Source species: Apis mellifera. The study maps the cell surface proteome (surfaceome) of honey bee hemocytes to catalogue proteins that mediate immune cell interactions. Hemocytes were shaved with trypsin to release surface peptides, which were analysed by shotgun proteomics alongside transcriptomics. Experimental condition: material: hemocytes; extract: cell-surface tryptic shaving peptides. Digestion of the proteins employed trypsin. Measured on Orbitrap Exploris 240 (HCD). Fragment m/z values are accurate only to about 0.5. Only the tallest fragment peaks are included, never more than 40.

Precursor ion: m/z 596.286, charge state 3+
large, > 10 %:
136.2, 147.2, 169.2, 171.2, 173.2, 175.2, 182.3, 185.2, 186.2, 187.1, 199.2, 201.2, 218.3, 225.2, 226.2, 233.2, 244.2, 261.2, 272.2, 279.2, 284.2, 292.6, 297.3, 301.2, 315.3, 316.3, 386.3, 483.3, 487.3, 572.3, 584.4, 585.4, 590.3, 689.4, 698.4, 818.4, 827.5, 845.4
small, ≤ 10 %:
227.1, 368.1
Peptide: AN(deam)SGSTAVEAAENPTAPAK (prob. 0.85)
Chemical formula: C73H119N21O31
Matched intensity: 50%
Cleavages seen: 12 of 18
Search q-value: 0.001
Source protein: Histone H1 (725238, A0A7M7GF69)
Organism: Apis mellifera
Peak assignments:
| m/z | ion |
|---|---|
| 147.2 | y_1 |
| 218.3 | y_2 |
| 315.3 | y_3 |
| 386.3 | y_4 |
| 487.3 | y_5 |
| 244.2 | y_5^2+ |
| 584.4 | y_6 |
| 698.4 | y_7 |
| 827.5 | y_8 |
| 187.1 | b_2 |
| 590.3 | b_7 |
| 689.4 | b_8 |
| 818.4 | b_9 |
| 201.2 | y_2-NH3 |
| 297.3 | y_3-H2O |
| 572.3 | b_7-H2O |
| 585.4 | y_6 13C |